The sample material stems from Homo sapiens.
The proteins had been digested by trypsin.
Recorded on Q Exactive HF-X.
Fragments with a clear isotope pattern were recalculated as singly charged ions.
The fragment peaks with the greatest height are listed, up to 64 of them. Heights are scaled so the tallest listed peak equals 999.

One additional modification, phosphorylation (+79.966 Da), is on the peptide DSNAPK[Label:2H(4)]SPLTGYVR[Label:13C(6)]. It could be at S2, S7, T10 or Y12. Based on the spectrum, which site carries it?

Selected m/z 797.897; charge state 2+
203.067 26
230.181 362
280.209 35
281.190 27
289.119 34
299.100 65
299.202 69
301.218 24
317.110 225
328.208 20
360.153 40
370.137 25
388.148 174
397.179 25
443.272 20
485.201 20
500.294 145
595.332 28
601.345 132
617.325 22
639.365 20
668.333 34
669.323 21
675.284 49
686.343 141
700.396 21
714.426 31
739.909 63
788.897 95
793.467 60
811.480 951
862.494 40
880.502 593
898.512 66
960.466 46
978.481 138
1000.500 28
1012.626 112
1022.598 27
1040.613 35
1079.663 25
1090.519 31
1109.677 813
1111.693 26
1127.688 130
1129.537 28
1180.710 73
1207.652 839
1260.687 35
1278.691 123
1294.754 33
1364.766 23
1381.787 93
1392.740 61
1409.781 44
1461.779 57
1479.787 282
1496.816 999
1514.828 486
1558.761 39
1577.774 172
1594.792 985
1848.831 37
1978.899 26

Modification site S7, peptide DSNAPK[Label:2H(4)]S[Phospho]PLTGYVR[Label:13C(6)]. Fits S7, not T10: y5 at 601.345, y6 at 714.426 and y7 at 811.480. The signal assigned to b3 at 317.110, b4 at 388.148 and y10 at 1207.652 is compatible with S7 and not with S2. A fit to y4 at 500.294, y5 at 601.345 and y7 at 811.480 is obtained with S7 and not with Y12.

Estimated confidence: firm
Explained peaks: 1594.792 [parent]; 811.480 [y7]; 1207.652 [y10]; 1109.677 [y10-98]; 880.502 [y8-98]; 230.181 [int PK[Label:2H(4)]]; 317.110 [b3]; 388.148 [b4]; 500.294 [y4]; 686.343 [b7-98]; 978.481 [y8]; 601.345 [y5]; 1278.691 [y11]; 1012.626 [y9-98]; 788.897 [parent-18^2]; 1381.787 [y13-98]; 1180.710 [y11-98]; 299.100 [b3-18]; 1392.740 [y12]; 793.467 [y7-18]; 960.466 [y8-18]; 360.153 [a4]; 1260.687 [y11-18]; 280.209 [y2]; 289.119 [a3]; 1294.754 [y12-98]; 714.426 [y6]; 203.067 [b2]; 370.137 [b4-18]; 397.179 [int PK[Label:2H(4)]S[Phospho]]; 301.218 [int APK[Label:2H(4)]]; 617.325 [b6]; 443.272 [y3]; 485.201 [b5]